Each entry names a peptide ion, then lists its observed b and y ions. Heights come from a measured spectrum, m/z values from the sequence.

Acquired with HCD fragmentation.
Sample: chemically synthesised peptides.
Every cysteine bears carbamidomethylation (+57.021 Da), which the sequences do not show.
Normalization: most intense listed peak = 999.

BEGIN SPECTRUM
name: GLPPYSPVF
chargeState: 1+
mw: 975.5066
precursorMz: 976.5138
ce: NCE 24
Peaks
pico 362.207 intens. 30 y3
pico 449.239 intens. 40 y4
pico 615.314 intens. 240 b6
pico 709.356 intens. 20 y6
pico 712.366 intens. 20 b7
pico 806.408 intens. 999 y7
pico 811.435 intens. 70 b8
END SPECTRUM

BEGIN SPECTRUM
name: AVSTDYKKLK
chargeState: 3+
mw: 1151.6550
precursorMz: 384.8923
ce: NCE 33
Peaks
pico 147.113 intens. 669 y1
pico 171.113 intens. 569 b2
pico 258.145 intens. 30 b3
pico 260.197 intens. 440 y2
pico 340.229 intens. 509 y5++
pico 388.292 intens. 739 y3
pico 397.742 intens. 330 y6++
pico 448.266 intens. 549 y7++
pico 491.782 intens. 999 y8++
pico 516.387 intens. 480 y4
pico 541.316 intens. 70 y9++
pico 679.450 intens. 519 y5
pico 794.477 intens. 709 y6
pico 895.525 intens. 140 y7
pico 982.557 intens. 90 y8
END SPECTRUM

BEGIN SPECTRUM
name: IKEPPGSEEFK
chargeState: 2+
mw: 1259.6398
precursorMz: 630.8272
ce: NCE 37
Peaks
pico 147.113 intens. 100 y1
pico 242.186 intens. 250 b2
pico 294.181 intens. 140 y2
pico 355.198 intens. 20 b7++
pico 371.229 intens. 400 b3
pico 397.190 intens. 120 y7++
pico 423.224 intens. 50 y3
pico 445.716 intens. 220 y8++
pico 552.266 intens. 60 y4
pico 639.298 intens. 50 y5
pico 696.320 intens. 140 y6
pico 793.373 intens. 569 y7
pico 890.425 intens. 999 y8
pico 1019.468 intens. 70 y9
END SPECTRUM

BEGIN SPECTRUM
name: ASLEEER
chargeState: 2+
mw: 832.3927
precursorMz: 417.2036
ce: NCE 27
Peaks
pico 159.076 intens. 260 b2
pico 175.119 intens. 140 y1
pico 272.160 intens. 10 b3
pico 304.162 intens. 190 y2
pico 338.169 intens. 330 y5++
pico 381.685 intens. 50 y6++
pico 401.203 intens. 10 b4
pico 433.204 intens. 410 y3
pico 562.247 intens. 999 y4
pico 675.331 intens. 719 y5
pico 762.363 intens. 290 y6
END SPECTRUM

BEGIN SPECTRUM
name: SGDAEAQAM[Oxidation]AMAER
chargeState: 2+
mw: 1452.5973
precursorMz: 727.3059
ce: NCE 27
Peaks
pico 175.119 intens. 250 y1
pico 260.088 intens. 599 b3
pico 304.162 intens. 120 y2
pico 331.125 intens. 320 b4
pico 375.199 intens. 210 y3
pico 460.167 intens. 340 b5
pico 506.239 intens. 240 y4
pico 531.205 intens. 230 b6
pico 577.276 intens. 250 y5
pico 659.263 intens. 110 b7
pico 724.312 intens. 490 y6
pico 795.349 intens. 809 y7
pico 923.407 intens. 729 y8
pico 994.444 intens. 999 y9
pico 1123.487 intens. 260 y10
END SPECTRUM

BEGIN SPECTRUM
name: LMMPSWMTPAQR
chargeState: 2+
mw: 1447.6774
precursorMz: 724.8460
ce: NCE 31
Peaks
pico 175.119 intens. 50 y1
pico 245.132 intens. 509 b2
pico 376.172 intens. 20 b3
pico 445.221 intens. 20 y7++
pico 471.267 intens. 280 y4
pico 537.263 intens. 300 y9++
pico 572.315 intens. 290 y5
pico 602.784 intens. 110 y10++
pico 703.356 intens. 360 y6
pico 889.435 intens. 270 y7
pico 976.467 intens. 310 y8
pico 1073.520 intens. 999 y9
pico 1204.560 intens. 160 y10
pico 1335.601 intens. 10 y11
END SPECTRUM

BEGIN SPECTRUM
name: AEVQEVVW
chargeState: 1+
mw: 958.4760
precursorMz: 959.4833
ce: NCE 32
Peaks
pico 201.087 intens. 661 b2
pico 205.097 intens. 104 y1
pico 300.155 intens. 584 b3
pico 304.166 intens. 130 y2
pico 428.214 intens. 363 b4
pico 557.257 intens. 999 b5
pico 656.325 intens. 571 b6
pico 755.393 intens. 104 b7
END SPECTRUM

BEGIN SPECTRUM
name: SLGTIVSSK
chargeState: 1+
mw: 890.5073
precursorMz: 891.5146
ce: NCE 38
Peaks
pico 147.113 intens. 254 y1
pico 201.123 intens. 999 b2
pico 234.145 intens. 460 y2
pico 258.145 intens. 428 b3
pico 321.177 intens. 888 y3
pico 359.193 intens. 840 b4
pico 420.245 intens. 555 y4
pico 472.277 intens. 111 b5
pico 533.329 intens. 111 y5
pico 691.398 intens. 63 y7
END SPECTRUM

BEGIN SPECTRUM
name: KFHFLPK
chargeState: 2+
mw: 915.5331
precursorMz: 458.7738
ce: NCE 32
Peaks
pico 147.113 intens. 210 y1
pico 244.166 intens. 999 y2
pico 276.171 intens. 90 b2
pico 280.653 intens. 10 b4++
pico 321.192 intens. 160 y5++
pico 337.195 intens. 40 b5++
pico 357.250 intens. 160 y3
pico 385.721 intens. 30 b6++
pico 394.726 intens. 60 y6++
pico 413.230 intens. 100 b3
pico 504.318 intens. 150 y4
pico 560.298 intens. 120 b4
pico 641.377 intens. 280 y5
pico 673.382 intens. 320 b5
pico 770.435 intens. 30 b6
pico 788.445 intens. 310 y6
END SPECTRUM

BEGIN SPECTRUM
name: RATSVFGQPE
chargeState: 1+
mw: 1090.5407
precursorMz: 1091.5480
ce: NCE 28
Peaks
pico 228.146 intens. 110 b2
pico 245.113 intens. 220 y2
pico 329.193 intens. 80 b3
pico 416.225 intens. 130 b4
pico 515.294 intens. 180 b5
pico 577.262 intens. 80 y5
pico 662.362 intens. 250 b6
pico 719.383 intens. 519 b7
pico 847.442 intens. 999 b8
pico 944.495 intens. 330 b9
END SPECTRUM

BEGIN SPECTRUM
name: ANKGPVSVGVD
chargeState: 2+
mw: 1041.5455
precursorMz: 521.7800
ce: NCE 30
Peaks
pico 134.045 intens. 270 y1
pico 186.087 intens. 100 b2
pico 233.113 intens. 350 y2
pico 284.166 intens. 20 b6++
pico 290.135 intens. 270 y3
pico 314.182 intens. 60 b3
pico 327.682 intens. 30 b7++
pico 371.204 intens. 120 b4
pico 377.216 intens. 80 b8++
pico 389.203 intens. 130 y4
pico 405.727 intens. 340 b9++
pico 455.261 intens. 50 b10++
pico 468.257 intens. 30 b5
pico 476.235 intens. 150 y5
pico 567.325 intens. 370 b6
pico 575.304 intens. 10 y6
pico 654.357 intens. 190 b7
pico 672.356 intens. 30 y7
pico 729.378 intens. 60 y8
pico 753.425 intens. 250 b8
pico 810.447 intens. 999 b9
pico 857.473 intens. 110 y9
pico 909.515 intens. 60 b10
pico 971.516 intens. 20 y10
END SPECTRUM

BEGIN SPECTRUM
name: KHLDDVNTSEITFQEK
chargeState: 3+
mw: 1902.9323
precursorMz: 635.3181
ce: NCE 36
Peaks
pico 147.113 intens. 200 y1
pico 266.161 intens. 180 b2
pico 276.155 intens. 180 y2
pico 305.153 intens. 90 b5++
pico 354.687 intens. 30 b6++
pico 379.245 intens. 130 b3
pico 383.211 intens. 20 y6++
pico 404.214 intens. 250 y3
pico 411.709 intens. 80 b7++
pico 491.248 intens. 10 y8++
pico 494.272 intens. 110 b4
pico 505.749 intens. 20 b9++
pico 551.282 intens. 539 y4
pico 570.270 intens. 20 b10++
pico 609.299 intens. 280 b5
pico 652.330 intens. 999 y5
pico 708.367 intens. 320 b6
pico 765.414 intens. 659 y6
pico 822.410 intens. 260 b7
pico 894.457 intens. 360 y7
pico 923.458 intens. 80 b8
pico 981.489 intens. 290 y8
pico 1010.490 intens. 60 b9
pico 1082.536 intens. 90 y9
pico 1139.533 intens. 130 b10
END SPECTRUM